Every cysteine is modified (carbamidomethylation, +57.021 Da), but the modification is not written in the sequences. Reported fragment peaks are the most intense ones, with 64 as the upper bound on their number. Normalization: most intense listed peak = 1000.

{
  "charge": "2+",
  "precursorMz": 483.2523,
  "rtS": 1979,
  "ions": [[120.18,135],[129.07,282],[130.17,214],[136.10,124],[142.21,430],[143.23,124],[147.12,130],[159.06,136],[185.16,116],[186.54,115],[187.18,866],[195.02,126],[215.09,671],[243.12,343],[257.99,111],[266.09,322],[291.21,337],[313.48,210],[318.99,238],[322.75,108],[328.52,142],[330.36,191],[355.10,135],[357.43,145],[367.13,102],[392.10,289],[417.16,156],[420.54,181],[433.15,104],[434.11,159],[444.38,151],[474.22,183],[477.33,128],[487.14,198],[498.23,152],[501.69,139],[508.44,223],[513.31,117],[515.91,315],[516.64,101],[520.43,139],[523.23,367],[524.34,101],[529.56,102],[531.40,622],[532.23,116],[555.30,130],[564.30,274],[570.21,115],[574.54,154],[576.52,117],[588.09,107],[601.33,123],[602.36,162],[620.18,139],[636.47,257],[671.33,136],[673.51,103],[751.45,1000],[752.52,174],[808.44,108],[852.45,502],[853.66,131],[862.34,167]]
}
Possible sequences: {"ITDLMTSGK": "99%"}
Precursor mass error: +0.1 ppm
Matched intensity: 39%
Backbone bonds with an ion: 7 of 8
Observed mass: 964.490 Da
Residues the ladder does not order: S7-G8
Marked peaks: y1-H2O = 129.07 | y1 = 147.12 | a2 = 187.18 | b2 = 215.09 | y3 = 291.21 | b3 = 330.36 | y4 = 392.10 | prec-H2O++ = 474.22 | y5 = 523.23 | y5 iso1 = 524.34 | y6 = 636.47 | y7 = 751.45 | y7 iso1 = 752.52 | y8 = 852.45

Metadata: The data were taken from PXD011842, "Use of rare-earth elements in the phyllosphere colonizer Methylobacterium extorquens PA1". Sample origin: Methylorubrum extorquens PA1. Conditions of this sample: strain: PA1; material: bacterial cells. For digestion, trypsin was used. Precursors were fragmented using HCD; instrument: Orbitrap Fusion. Low-resolution MS/MS; allow 0.5 m/z on fragment masses.